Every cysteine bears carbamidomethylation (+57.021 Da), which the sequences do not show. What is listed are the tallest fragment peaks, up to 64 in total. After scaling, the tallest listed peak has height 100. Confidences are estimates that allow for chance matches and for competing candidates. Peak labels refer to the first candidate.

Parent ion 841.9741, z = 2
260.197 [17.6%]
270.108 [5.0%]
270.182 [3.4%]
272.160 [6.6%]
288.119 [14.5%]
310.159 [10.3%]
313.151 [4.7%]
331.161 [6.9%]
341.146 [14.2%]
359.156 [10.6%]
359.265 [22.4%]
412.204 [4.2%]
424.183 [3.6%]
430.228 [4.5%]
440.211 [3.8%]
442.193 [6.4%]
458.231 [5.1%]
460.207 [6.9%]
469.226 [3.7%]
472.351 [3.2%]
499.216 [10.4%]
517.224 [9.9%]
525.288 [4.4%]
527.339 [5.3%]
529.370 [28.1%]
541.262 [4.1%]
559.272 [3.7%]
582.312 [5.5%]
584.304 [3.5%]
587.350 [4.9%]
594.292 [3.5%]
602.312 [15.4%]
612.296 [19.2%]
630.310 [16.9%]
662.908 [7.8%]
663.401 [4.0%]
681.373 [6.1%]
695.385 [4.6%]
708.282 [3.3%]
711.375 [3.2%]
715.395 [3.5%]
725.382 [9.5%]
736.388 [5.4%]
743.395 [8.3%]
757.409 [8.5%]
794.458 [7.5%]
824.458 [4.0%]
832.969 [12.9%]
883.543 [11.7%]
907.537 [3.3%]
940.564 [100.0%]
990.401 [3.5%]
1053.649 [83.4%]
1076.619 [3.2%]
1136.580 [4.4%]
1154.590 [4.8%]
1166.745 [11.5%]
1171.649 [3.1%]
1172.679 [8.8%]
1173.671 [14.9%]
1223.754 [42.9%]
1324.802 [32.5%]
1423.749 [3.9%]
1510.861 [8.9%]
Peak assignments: 260.20 is y2+; 270.11 is internal TGE-H2O; 270.18 is internal GIV; 272.16 is internal TGI; 288.12 is internal TGE; 331.16 is a4+; 341.15 is b4-H2O+; 359.16 is b4+; 359.27 is y3+; 412.20 is internal GK[Biotin]; 442.19 is b5-H2O+; 460.21 is b5+; 469.23 is internal GK[Biotin]G; 472.35 is y4+; 499.22 is b6-H2O+; 517.22 is b6+; 525.29 is internal IGK[Biotin]; 529.37 is y5+; 602.31 is a7+; 612.30 is b7-H2O+; 630.31 is b7+; 662.91 is y11++; 715.40 is a8+; 725.38 is b8-H2O+; 743.40 is b8+; 832.97 is parent-H2O++; 883.54 is y6+; 940.56 is y7+; 1053.65 is y8+; 1136.58 is b10-H2O+; 1154.59 is b10+; 1166.75 is y9+; 1223.75 is y10+; 1324.80 is y11+; 1423.75 is b13+; 1510.86 is y13+
Assignment: ATGETGIIGK[Biotin]GIVIK
Confidence: 0.90
Other candidates: none in contention
Modifications: biotinylation on K10 | Chemical formula: C75H131N19O22S | Calculated mass: 1681.9437 Da | Precursor error: -6.0 ppm | Share of listed intensity explained: 80% | Bond coverage: 11 of 14 | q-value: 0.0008 | From protein: Bactofilin BacN (bacN, Q1D3H0) | Taxon: Myxococcus xanthus | Neutral mass: 1681.934 Da | Stretches of unproven order: A1-T2, G3-E4, I14-K15

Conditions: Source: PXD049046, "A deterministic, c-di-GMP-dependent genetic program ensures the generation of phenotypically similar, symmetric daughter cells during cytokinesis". This one is from Myxococcus xanthus. Experimental condition: material: cells; treatment: biotin 100 µM and cephalexin 35 µg/ml; time: 4 h; medium: 1% CTT liquid medium; extract: streptavidin enrichment of biotinylated proteins, on-bead tryptic digest. Proteolysis was carried out with trypsin. Peptides were fragmented with HCD and the spectra were recorded on Orbitrap Exploris 480.